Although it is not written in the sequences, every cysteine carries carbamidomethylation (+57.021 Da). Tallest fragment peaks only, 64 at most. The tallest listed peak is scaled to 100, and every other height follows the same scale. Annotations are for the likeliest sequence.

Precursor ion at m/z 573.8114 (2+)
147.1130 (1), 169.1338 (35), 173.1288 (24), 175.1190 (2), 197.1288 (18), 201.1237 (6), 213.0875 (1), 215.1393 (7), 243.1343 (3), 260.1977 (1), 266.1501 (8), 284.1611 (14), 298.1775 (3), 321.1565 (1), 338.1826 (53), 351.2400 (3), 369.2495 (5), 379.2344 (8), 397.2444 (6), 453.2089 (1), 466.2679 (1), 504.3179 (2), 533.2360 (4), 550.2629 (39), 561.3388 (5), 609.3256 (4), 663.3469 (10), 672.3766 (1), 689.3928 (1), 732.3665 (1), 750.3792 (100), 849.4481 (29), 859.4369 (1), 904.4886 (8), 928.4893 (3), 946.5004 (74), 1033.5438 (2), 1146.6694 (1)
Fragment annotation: 175.1190 y1, 338.1826 y2, 453.2089 y3, 550.2629 y4, 663.3469 y5, 750.3792 y6, 849.4481 y7, 946.5004 y8, 201.1237 b2, 298.1775 b3, 397.2444 b4, 321.1565 y2-NH3, 533.2360 y4-NH3, 732.3665 y6-H2O, 928.4893 y8-H2O, 379.2344 b4-H2O, 466.2679 b5-H2O, 173.1288 a2, 369.2495 a4, 169.1338 internal PV-CO, 197.1288 internal PV, 213.0875 internal PD, 266.1501 internal PVS-H2O, 284.1611 internal PVS, 609.3256 internal PVSIPD
First choice: SLPVSIPDYR, 99%
Calculated mass: 1145.6081 Da
Precursor error: +0.2 ppm
Bonds covered: 8 of 9
Measured neutral mass: 1145.608 Da

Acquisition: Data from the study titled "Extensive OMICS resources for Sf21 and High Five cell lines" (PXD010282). The study covers Spodoptera frugiperda and Trichoplusia ni. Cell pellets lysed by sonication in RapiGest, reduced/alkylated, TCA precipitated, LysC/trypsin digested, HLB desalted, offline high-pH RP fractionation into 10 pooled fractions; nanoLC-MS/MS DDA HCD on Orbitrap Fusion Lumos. Recorded for this sample: strain: High Five; material: cells; extract: tryptic peptides, high pH reversed-phase prefractionated; method: MaxQuant Andromeda peak list, HCD FTMS. Protein digestion was performed with trypsin. Processing: isotope clusters collapsed and converted to charge 1; other peaks left as measured.